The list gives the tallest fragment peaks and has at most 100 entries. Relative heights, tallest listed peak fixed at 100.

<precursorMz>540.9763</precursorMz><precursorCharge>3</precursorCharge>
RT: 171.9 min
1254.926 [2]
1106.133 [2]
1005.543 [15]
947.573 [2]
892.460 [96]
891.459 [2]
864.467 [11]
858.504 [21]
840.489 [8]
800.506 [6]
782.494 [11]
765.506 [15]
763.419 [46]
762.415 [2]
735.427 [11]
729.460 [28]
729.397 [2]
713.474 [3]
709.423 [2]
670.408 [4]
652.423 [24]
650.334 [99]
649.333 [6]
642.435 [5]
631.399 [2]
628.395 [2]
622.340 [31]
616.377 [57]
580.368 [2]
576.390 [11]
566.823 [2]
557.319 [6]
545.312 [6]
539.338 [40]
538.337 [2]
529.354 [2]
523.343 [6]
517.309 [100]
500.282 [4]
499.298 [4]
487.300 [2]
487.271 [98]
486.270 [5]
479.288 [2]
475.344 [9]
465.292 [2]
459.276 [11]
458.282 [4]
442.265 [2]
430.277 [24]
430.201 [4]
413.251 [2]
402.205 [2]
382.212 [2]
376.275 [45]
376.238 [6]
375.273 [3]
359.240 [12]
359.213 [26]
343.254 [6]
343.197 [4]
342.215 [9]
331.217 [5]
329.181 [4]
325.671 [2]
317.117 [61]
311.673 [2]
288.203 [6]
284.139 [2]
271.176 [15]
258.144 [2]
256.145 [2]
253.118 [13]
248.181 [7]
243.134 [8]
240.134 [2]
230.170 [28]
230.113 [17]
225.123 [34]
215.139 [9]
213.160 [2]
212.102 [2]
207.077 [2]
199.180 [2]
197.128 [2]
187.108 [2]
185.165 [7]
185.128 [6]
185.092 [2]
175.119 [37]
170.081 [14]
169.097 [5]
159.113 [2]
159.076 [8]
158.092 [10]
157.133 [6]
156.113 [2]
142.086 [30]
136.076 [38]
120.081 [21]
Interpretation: [TMT6plex]-EQYLELVSAALR
Posterior probability: 99%
Mods: a TMT 6/10/11-plex tag on the N-terminus
Error: -0.9 ppm
Explained intensity: 70%
Bond coverage: 11 of 11
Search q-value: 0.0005
Protein's organism: Homo sapiens
Measured neutral mass: 1619.907 Da
Ion assignments:
- immonium Y, 136.08
- int AL-CO, 157.13
- y1-NH3+, 158.09
- int SA, 159.08
- int VS-CO, 159.11
- int VS-H2O, 169.10
- y1+, 175.12
- int AL, 185.13
- int LV-CO, 185.17
- int VS, 187.11
- int SAA-H2O, 212.10
- int LV, 213.16
- int LE-CO, 215.14
- int LE-H2O, 225.12
- int SAA, 230.11
- tag ion, 230.17
- int VSA-H2O, 240.13
- int LE, 243.13
- int VSA, 258.14
- y2-NH3+, 271.18
- y2+, 288.20
- int VSAA, 329.18
- a1+, 331.22
- y3-NH3+, 342.22
- int SAAL, 343.20
- b1+, 359.21
- y3+, 359.24
- y4-NH3+, 413.25
- y4+, 430.28
- a2+, 459.28
- b2+, 487.27
- y5-H2O+, 499.30
- y5-NH3+, 500.28
- y5+, 517.31
- y6+, 616.38
- a3+, 622.34
- b3+, 650.33
- y7+, 729.46
- a4+, 735.43
- b4+, 763.42
- y8-H2O+, 840.49
- y8+, 858.50
- a5+, 864.47
- b5+, 892.46
- b6+, 1005.54

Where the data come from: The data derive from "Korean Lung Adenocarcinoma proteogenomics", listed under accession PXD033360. The sample was obtained from Homo sapiens. Sample details: material: lung tissue; clinical group: never-smoker lung adenocarcinoma without EGFR or ALK alteration; extract: tryptic peptides, high-pH reversed-phase fraction, global proteome; fraction: 12. Cleaved with trypsin. Instrument and fragmentation method: Q Exactive, HCD.